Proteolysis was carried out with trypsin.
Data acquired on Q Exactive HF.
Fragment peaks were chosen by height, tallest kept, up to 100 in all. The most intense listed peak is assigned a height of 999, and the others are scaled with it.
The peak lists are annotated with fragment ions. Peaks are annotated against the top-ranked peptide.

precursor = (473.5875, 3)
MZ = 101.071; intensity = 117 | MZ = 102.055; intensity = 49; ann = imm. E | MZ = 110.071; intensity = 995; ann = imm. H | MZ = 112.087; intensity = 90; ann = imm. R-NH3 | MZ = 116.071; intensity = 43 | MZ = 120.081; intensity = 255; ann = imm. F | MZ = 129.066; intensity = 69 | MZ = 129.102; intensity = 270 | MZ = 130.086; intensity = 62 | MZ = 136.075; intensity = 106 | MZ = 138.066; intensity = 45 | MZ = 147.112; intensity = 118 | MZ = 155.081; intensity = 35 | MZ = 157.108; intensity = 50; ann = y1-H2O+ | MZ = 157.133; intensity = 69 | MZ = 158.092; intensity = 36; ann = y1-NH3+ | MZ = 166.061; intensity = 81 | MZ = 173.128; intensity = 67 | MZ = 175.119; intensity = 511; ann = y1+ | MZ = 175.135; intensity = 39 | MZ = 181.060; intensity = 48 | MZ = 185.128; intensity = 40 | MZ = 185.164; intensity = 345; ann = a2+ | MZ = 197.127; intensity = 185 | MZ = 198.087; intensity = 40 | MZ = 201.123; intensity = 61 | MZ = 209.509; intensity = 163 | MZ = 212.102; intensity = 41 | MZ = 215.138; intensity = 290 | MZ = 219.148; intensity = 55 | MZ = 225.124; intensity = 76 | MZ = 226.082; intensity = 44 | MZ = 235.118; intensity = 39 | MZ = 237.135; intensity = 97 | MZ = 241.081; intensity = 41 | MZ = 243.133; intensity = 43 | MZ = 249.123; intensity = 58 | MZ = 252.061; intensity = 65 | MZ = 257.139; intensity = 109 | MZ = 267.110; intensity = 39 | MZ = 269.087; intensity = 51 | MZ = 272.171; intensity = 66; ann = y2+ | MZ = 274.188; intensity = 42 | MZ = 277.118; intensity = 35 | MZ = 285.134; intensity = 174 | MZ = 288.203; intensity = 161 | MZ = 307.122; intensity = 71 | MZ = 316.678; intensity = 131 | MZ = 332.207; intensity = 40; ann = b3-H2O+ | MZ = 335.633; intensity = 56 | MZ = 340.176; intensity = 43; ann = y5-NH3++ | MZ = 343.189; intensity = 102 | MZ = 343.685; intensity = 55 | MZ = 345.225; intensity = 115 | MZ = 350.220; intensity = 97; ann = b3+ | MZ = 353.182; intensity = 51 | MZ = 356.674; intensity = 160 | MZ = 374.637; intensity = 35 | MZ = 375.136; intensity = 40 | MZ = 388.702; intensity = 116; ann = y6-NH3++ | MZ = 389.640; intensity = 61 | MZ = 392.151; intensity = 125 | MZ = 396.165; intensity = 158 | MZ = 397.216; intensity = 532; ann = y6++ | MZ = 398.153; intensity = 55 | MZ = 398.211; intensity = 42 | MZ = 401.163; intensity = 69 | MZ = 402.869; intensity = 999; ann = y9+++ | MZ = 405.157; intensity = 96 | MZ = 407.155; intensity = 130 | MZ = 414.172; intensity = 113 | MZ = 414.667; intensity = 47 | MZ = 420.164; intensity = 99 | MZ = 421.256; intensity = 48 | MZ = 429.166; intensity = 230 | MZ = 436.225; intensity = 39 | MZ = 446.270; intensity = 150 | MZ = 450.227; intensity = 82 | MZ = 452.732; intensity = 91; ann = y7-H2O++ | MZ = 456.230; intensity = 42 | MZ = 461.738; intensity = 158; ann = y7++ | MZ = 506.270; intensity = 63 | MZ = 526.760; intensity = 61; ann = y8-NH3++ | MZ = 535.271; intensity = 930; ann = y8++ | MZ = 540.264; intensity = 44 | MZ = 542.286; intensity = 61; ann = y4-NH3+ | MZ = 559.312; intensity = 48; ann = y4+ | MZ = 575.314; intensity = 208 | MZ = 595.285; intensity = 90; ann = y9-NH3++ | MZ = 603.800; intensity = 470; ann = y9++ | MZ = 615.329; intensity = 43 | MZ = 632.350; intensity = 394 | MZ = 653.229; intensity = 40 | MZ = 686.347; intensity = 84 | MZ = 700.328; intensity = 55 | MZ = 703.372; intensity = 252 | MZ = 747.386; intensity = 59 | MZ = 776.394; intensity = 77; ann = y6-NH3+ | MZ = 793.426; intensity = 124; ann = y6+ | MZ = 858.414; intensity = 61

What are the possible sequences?
LVHFEPHMRPR (confidence 0.99)